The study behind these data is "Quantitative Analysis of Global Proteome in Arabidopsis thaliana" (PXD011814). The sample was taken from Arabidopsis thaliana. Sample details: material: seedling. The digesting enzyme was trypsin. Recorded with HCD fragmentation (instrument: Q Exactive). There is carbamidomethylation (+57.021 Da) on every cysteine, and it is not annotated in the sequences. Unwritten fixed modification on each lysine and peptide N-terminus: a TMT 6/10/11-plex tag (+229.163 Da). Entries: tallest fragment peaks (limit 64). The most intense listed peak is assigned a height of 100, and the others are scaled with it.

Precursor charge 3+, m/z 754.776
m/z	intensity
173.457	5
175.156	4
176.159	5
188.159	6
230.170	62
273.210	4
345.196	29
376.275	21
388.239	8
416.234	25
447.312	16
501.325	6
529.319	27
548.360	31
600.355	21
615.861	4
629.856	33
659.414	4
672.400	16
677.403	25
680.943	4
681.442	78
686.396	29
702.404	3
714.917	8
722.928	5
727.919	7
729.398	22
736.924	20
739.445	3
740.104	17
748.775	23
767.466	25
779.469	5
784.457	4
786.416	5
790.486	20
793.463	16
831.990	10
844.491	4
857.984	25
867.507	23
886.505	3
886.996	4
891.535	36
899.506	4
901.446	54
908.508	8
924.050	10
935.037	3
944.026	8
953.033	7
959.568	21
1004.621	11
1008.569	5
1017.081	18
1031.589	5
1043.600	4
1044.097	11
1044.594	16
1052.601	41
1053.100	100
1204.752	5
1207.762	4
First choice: DALAEGDKITLETAK, 99%
Modified residues: only the fixed ones
Monoisotopic mass: 2261.3087 Da
Matched intensity: 70%
Bond coverage: 14 of 14
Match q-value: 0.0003
Stretches of unproven order: none
Annotated peaks: 376.275 = y1, 447.312 = y2, 548.360 = y3, 677.403 = y4, 790.486 = y5, 891.535 = y6, 1004.621 = y7, 681.442 = y8++, 767.466 = y10++, 831.990 = y11++, 867.507 = y12++, 924.050 = y13++, 959.568 = y14++, 345.196 = b1, 416.234 = b2, 529.319 = b3, 600.355 = b4, 729.398 = b5, 786.416 = b6, 901.446 = b7, 629.856 = b8++, 686.396 = b9++, 736.924 = b10++, 793.463 = b11++, 857.984 = b12++, 908.508 = b13++, 944.026 = b14++, 727.919 = b10-H2O++, 784.457 = b11-H2O++, 899.506 = b13-H2O++, 388.239 = a2, 501.325 = a3, 748.775 = precursor-H2O+++, 230.170 = cleaved tag